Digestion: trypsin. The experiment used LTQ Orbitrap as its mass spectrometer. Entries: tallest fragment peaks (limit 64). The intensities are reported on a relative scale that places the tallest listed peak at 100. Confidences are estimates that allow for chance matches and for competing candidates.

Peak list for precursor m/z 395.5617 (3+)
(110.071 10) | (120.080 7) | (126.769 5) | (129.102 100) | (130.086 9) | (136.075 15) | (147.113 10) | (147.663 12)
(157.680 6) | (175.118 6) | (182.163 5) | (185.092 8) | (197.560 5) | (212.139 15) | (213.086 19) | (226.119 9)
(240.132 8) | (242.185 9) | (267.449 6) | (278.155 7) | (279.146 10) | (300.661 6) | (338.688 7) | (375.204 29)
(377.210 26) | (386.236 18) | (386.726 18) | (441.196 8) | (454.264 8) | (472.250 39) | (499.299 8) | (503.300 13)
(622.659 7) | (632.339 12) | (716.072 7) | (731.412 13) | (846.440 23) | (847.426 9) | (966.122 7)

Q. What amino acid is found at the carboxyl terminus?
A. K, lysine.

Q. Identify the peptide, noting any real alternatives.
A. LKPDVEKPMK [0.99]

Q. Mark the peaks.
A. 129.102 [y1-18]; 472.250 [y8^2]; 375.204 [y3]; 846.440 [y7]; 731.412 [y6]; 503.300 [y4]; 632.339 [y5]; 147.113 [y1]; 130.086 [y1-17]; 242.185 [b2]; 441.196 [int. PDVE]; 454.264 [b4]; 278.155 [y2]

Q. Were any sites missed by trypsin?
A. No site was missed.

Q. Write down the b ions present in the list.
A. b2 and b4.

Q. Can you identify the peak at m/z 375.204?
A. You are looking at y3 at m/z 375.204, which corresponds to the last 3 residues (PMK), charge 1+.

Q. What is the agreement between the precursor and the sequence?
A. The deviation from the calculated m/z of 395.5618 is -0.2 ppm.